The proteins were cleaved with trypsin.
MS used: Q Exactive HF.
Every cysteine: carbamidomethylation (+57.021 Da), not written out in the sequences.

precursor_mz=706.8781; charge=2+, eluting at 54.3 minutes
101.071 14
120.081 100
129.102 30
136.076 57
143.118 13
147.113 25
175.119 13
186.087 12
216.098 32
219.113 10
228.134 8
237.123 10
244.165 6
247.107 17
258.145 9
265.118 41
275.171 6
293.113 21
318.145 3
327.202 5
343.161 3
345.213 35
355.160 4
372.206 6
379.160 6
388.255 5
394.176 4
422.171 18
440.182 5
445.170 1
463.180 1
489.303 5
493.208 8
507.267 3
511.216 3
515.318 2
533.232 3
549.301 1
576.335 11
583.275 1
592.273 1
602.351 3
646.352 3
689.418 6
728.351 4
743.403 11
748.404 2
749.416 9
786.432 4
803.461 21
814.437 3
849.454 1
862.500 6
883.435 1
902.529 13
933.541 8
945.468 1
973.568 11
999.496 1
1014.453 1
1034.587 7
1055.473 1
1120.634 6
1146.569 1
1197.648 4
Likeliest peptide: EYFAVNLSTLQK
Est. probability: 99%
Molecular formula: C65H101N15O20
Error: +4.9 ppm
Bond coverage: 10 of 11
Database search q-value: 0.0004
Precursor neutral mass: 1411.742 Da
Peak identities: 101.071 immonium Q, 120.081 immonium F, 129.102 y1-H2O, 136.076 immonium Y, 147.113 y1, 219.113 int FA, 228.134 int NL, 258.145 y2-NH3, 265.118 a2, 275.171 y2, 293.113 b2, 327.202 int VNL, 345.213 y6++, 388.255 y3, 422.171 b3-H2O, 440.182 b3, 489.303 y4, 493.208 b4-H2O, 511.216 b4, 576.335 y5, 592.273 b5-H2O, 689.418 y6, 786.432 y7-NH3, 803.461 y7, 902.529 y8, 973.568 y9, 1120.634 y10